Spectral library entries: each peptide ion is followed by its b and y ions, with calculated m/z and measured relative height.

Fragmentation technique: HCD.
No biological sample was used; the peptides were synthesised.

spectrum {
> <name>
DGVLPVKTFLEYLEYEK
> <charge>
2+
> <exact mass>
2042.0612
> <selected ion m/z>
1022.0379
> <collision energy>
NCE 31
mass, I, Annotation
147.1128, 0.102, y1
272.1241, 1.000, b3
276.1554, 0.114, y2
385.2082, 0.112, b4
439.2187, 0.264, y3
482.2609, 0.036, b5
568.2613, 0.146, y4
600.3372, 0.024, b11++
681.3454, 0.117, y5
681.8688, 0.042, b12++
731.8768, 0.147, y11++
810.4720, 0.033, b8
829.9374, 0.565, y13++
844.4087, 0.128, y6
886.4795, 0.165, y14++
964.5244, 0.088, y16++
973.4513, 0.160, y7
1086.5354, 0.106, y8
1199.6670, 0.134, b11
1233.6038, 0.165, y9
1334.6515, 0.253, y10
1462.7465, 0.120, y11
1561.8148, 0.038, y12
1658.8676, 0.232, y13
}

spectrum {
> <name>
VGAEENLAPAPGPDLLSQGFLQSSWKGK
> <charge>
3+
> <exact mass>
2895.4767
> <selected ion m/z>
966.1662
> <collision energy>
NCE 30
mass, I, Annotation
147.1128, 0.011, y1
157.0972, 0.055, b2
204.1343, 0.078, y2
228.1343, 0.147, b3
332.2292, 0.127, y3
357.1768, 0.113, b4
486.2195, 0.102, b5
518.3085, 0.068, y4
600.2624, 0.048, b6
605.3406, 0.068, y5
633.3355, 0.009, y11++
676.8515, 0.027, y12++
692.3726, 0.151, y6
713.3464, 0.097, b7
733.3936, 0.018, y13++
784.3835, 0.112, b8
789.9355, 0.013, y14++
820.4312, 0.084, y7
847.4490, 0.008, y15++
881.4363, 0.018, b9
895.9754, 0.051, y16++
924.4861, 0.061, y17++
933.5153, 0.091, y8
952.4734, 0.069, b10
973.0125, 1.000, y18++
1008.5311, 0.095, y19++
1057.0575, 0.397, y20++
1080.5836, 0.037, y9
1092.5760, 0.169, y21++
1137.6051, 0.176, y10
1149.1180, 0.015, y22++
1206.1395, 0.011, y23++
1265.6637, 0.048, y11
1318.6273, 0.025, b14
1352.6957, 0.208, y12
1431.7114, 0.010, b15
1465.7798, 0.086, y13
1578.8639, 0.057, y14
1790.9436, 0.016, y16
1847.9650, 0.023, y17
1945.0178, 0.028, y18
}

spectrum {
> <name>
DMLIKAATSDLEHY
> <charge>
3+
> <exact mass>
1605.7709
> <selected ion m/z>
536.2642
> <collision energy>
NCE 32
mass, I, Annotation
182.0812, 0.289, y1
247.0747, 0.738, b2
319.1401, 0.655, y2
360.1588, 0.296, b3
382.1665, 0.028, y6++
448.1827, 0.213, y3
473.2428, 0.071, b4
561.2667, 0.251, y4
567.7749, 1.000, y10++
624.3170, 0.292, y11++
672.3749, 0.154, b6
676.2937, 0.314, y5
680.8590, 0.495, y12++
743.4120, 0.125, b7
763.3257, 0.350, y6
864.3734, 0.240, y7
935.4105, 0.275, y8
1006.4476, 0.510, y9
1134.5426, 0.169, y10
}

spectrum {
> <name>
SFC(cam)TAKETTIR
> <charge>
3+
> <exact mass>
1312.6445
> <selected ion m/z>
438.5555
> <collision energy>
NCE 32
mass, I, Annotation
175.1190, 0.264, y1
195.1290, 0.006, y3++
235.1077, 0.138, b2
288.2030, 0.081, y2
310.1741, 0.005, y5++
374.2216, 0.180, y6++
389.2507, 0.169, y3
395.1384, 0.019, b3
409.7402, 0.108, y7++
460.2640, 0.261, y8++
490.2984, 0.411, y4
540.2793, 1.000, y9++
613.8135, 0.135, y10++
619.3409, 0.673, y5
747.4359, 0.323, y6
818.4730, 0.383, y7
824.3607, 0.004, b7
919.5208, 0.116, y8
1079.5514, 0.004, y9
}

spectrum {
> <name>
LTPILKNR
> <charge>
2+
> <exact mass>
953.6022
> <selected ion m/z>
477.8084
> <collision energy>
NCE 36
mass, I, Annotation
175.1190, 0.112, y1
215.1390, 0.112, b2
265.6741, 0.014, y4++
289.1619, 0.063, y2
322.2161, 0.076, y5++
370.7425, 0.601, y6++
417.2568, 0.253, y3
421.2664, 0.036, y7++
530.3409, 1.000, y4
643.4250, 0.435, y5
740.4777, 0.818, y6
841.5254, 0.026, y7
}

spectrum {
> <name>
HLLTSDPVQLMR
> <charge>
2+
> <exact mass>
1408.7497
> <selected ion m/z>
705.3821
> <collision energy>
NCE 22
mass, I, Annotation
175.1190, 0.031, y1
251.1503, 1.000, b2
364.2343, 0.210, b3
636.8527, 0.040, y11++
667.3409, 0.368, b6
743.4233, 0.515, y6
945.4822, 0.150, y8
1046.5299, 0.371, y9
1159.6140, 0.907, y10
1272.6980, 0.105, y11
}

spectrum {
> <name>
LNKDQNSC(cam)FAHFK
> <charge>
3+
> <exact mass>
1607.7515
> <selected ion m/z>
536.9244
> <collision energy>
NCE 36
mass, I, Annotation
147.1128, 0.785, y1
228.1343, 0.127, b2
294.1812, 1.000, y2
357.1825, 0.108, b6++
405.1918, 0.082, y6++
431.2401, 0.904, y3
502.2773, 0.627, y4
649.3456, 0.857, y5
691.3195, 0.250, y11++
748.3410, 0.211, y12++
809.3763, 0.478, y6
896.4083, 0.452, y7
1010.4512, 0.136, y8
1138.5099, 0.086, y9
1253.5367, 0.265, y10
}

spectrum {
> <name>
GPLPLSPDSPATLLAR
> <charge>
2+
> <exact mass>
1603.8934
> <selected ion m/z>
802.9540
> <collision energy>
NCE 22
mass, I, Annotation
155.0815, 0.024, b2
175.1190, 0.007, y1
246.1561, 0.007, y2
268.1656, 0.047, b3
359.2401, 0.009, y3
365.2183, 0.012, b4
472.3242, 0.006, y4
478.3024, 0.045, b5
564.3064, 0.022, y11++
565.3344, 0.118, b6
669.3748, 1.000, y13++
725.9169, 0.054, y14++
741.4617, 0.016, y7
777.4141, 0.017, b8
828.4938, 0.030, y8
864.4462, 0.007, b9
943.5208, 0.003, y9
1040.5735, 0.235, y10
1127.6055, 0.096, y11
1240.6896, 0.019, y12
1246.6677, 0.003, b13
1337.7423, 0.084, y13
1450.8264, 0.009, y14
}

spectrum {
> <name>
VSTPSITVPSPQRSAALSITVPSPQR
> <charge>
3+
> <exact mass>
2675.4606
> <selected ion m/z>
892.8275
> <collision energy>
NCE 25
mass, I, Annotation
175.1190, 0.008, y1
187.1077, 0.021, b2
288.1554, 0.013, b3
292.6612, 0.012, y5++
342.1954, 0.006, y6++
400.2303, 0.021, y3
449.2613, 0.004, y8++
472.2402, 0.011, b5
487.2623, 0.010, y4
584.3151, 0.365, y5
585.3243, 0.117, b6
683.3835, 0.071, y6
686.3719, 0.019, b7
741.9230, 0.005, y14++
754.9070, 0.011, b15++
784.4312, 0.204, y7
785.4404, 0.107, b8
790.4255, 0.015, b16++
846.9676, 0.016, b17++
854.4786, 0.049, y16++
890.4836, 0.011, b18++
897.5153, 0.051, y8
897.9947, 0.029, y17++
946.5211, 0.968, y18++
947.0256, 1.000, b19++
984.5472, 0.080, y9
996.0552, 0.118, y19++
997.5495, 0.027, b20++
1046.5791, 0.349, y20++
1047.0837, 0.394, b21++
1097.6313, 0.026, y10
1103.1211, 0.062, y21++
1146.6372, 0.047, y22++
1168.6685, 0.018, y11
1195.1636, 0.231, y23++
1245.6874, 0.024, y24++
1289.2034, 0.009, y25++
}

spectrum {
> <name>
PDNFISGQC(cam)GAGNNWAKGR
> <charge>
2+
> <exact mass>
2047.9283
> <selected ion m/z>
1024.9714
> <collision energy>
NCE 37
mass, I, Annotation
175.1190, 0.091, y1
213.0870, 0.361, b2
232.1404, 0.183, y2
327.1299, 1.000, b3
360.2354, 0.137, y3
431.2725, 0.179, y4
474.1983, 0.391, b4
587.2824, 0.034, b5
595.7778, 0.014, y11++
617.3518, 0.116, y5
731.3947, 0.067, y6
845.4377, 0.042, y7
902.4591, 0.157, y8
973.4962, 0.068, y9
1030.5177, 0.222, y10
1190.5483, 0.235, y11
1318.6069, 0.059, y12
1375.6284, 0.257, y13
1462.6604, 0.588, y14
1575.7445, 0.143, y15
1722.8129, 0.020, y16
}

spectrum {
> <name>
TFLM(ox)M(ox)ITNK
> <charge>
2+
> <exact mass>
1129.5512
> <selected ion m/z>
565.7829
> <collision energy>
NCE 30
mass, I, Annotation
147.1128, 0.094, y1
249.1234, 0.792, b2
261.1557, 0.210, y2
362.2034, 0.413, y3
362.2074, 0.413, b3
385.1828, 0.080, y6++
441.7248, 0.537, y7++
475.2875, 0.116, y4
509.2428, 0.075, b4
515.2590, 0.166, y8++
622.3229, 0.311, y5
656.2783, 0.038, b5
769.3583, 0.628, y6
769.3623, 0.628, b6
882.4423, 1.000, y7
1029.5107, 0.067, y8
}

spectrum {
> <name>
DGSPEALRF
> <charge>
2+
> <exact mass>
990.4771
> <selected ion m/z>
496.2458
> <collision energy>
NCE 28
mass, I, Annotation
166.0863, 0.016, y1
173.0557, 0.143, b2
260.0877, 0.118, b3
322.1874, 0.051, y2
357.1405, 0.006, b4
366.7056, 1.000, y6++
410.2216, 0.093, y7++
413.7063, 0.012, b8++
435.2714, 0.063, y3
486.1831, 0.006, b5
506.3085, 0.228, y4
557.2202, 0.006, b6
635.3511, 0.220, y5
732.4039, 0.539, y6
819.4359, 0.033, y7
826.4053, 0.007, b8
876.4574, 0.019, y8
}

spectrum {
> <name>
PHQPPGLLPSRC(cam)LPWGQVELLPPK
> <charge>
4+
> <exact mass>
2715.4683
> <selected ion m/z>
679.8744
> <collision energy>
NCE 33
mass, I, Annotation
147.1128, 0.127, y1
171.1128, 0.071, y3++
235.1190, 0.321, b2
244.1656, 0.215, y2
284.1969, 0.028, y5++
307.6559, 0.039, b6++
341.2183, 1.000, y3
363.1775, 0.200, b3
364.1979, 0.075, b7++
420.7400, 0.038, b8++
454.3024, 0.061, y4
567.3865, 0.028, y5
614.3045, 0.177, b6
670.8483, 0.093, b12++
696.4291, 0.163, y6
727.3886, 0.588, b7
727.3903, 0.588, b13++
840.4727, 0.123, b8
897.4670, 0.116, b16++
939.0087, 0.172, y16++
961.4963, 0.089, b17++
980.5775, 0.080, y9
}